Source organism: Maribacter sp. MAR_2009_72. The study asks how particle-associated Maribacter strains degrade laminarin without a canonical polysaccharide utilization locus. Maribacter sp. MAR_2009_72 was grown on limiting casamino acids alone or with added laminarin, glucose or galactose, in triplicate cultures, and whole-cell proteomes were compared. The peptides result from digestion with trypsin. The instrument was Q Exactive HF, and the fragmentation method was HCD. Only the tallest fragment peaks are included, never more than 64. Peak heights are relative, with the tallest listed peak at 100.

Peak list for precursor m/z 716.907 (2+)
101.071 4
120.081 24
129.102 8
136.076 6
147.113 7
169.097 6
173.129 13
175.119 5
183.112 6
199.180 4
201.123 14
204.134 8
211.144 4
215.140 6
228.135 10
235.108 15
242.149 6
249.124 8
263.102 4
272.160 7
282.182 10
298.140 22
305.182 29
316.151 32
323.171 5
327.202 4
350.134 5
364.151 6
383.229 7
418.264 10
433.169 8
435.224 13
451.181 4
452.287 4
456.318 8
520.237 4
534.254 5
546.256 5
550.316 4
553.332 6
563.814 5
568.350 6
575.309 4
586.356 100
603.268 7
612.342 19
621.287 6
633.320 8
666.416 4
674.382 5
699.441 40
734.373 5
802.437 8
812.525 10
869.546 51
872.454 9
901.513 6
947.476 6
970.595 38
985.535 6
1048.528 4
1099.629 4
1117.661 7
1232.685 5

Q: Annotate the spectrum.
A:
| m/z | ion |
|---|---|
| 147.113 | y1 |
| 204.134 | y2 |
| 305.182 | y3 |
| 418.264 | y4 |
| 586.356 | y6 |
| 699.441 | y7 |
| 812.525 | y8 |
| 869.546 | y9 |
| 970.595 | y10 |
| 1117.661 | y11 |
| 1232.685 | y12 |
| 201.123 | b2 |
| 316.151 | b3 |
| 621.287 | b6 |
| 734.373 | b7 |
| 129.102 | y1-H2O |
| 568.350 | y6-H2O |
| 183.112 | b2-H2O |
| 298.140 | b3-H2O |
| 546.256 | b5-H2O |
| 173.129 | a2 |
| 169.097 | int. PA |
| 211.144 | int. IP |
| 215.140 | int. IT |
| 235.108 | int. DF-CO |
| 249.124 | int. FT |
| 263.102 | int. DF |
| 272.160 | int. TGI |
| 282.182 | int. IPA |
| 350.134 | int. SDF |
| 364.151 | int. DFT |
| 383.229 | int. PAIT |
| 451.181 | int. SDFT |
| 120.081 | imm(F) |

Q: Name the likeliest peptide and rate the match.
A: LSDFTGIIPAITGK, probability 0.99

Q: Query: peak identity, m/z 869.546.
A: You are looking at y9 at m/z 869.546, which corresponds to the last 9 residues (GIIPAITGK), charge 1+.